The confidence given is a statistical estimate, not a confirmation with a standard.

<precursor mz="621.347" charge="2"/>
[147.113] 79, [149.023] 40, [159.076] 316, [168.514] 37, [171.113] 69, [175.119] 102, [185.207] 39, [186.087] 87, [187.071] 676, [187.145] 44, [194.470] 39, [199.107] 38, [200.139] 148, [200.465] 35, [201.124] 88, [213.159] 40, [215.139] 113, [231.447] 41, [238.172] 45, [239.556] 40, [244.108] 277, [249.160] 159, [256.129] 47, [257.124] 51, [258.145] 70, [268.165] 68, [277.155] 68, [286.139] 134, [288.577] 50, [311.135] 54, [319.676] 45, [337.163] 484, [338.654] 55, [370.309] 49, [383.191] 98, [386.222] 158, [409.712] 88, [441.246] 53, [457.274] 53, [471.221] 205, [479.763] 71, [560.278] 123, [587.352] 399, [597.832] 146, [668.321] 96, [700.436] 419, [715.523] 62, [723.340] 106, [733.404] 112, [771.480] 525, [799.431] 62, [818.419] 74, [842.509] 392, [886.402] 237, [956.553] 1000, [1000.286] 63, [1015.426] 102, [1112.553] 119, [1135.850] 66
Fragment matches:
147.113 y1+
587.352 y5+
700.436 y6+
771.480 y7+
842.509 y8+
956.553 y9+
187.071 b2+
286.139 b3+
471.221 b5+
159.076 a2+
258.145 a3+
171.113 int(AV)
186.087 int(NA)
257.124 int(QQ)
441.246 int(AIQQ)
Match: DAVNAAIQQAIK
Match probability: 99%
Modified residues: none | Molecular formula: C53H92N16O18 | Calculated monoisotopic mass: 1240.6776 Da | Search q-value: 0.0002 | Precursor neutral mass: 1240.679 Da | Stretches of unproven order: D1-A2, Q8-I11

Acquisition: The sample comes from Mus musculus. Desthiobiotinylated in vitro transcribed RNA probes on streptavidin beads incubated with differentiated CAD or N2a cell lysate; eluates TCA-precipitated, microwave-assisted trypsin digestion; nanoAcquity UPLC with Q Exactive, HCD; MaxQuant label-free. Recorded for this sample: material: RNA pull-down eluate from differentiated neuronal cell lysate; extract: desthiobiotinylated RNA affinity purification. Digestion was done with trypsin. Tandem mass spectra were obtained on Q Exactive HF. These are deconvoluted peaks, so an ion of higher charge, the precursor included, can appear at its 1+ m/z.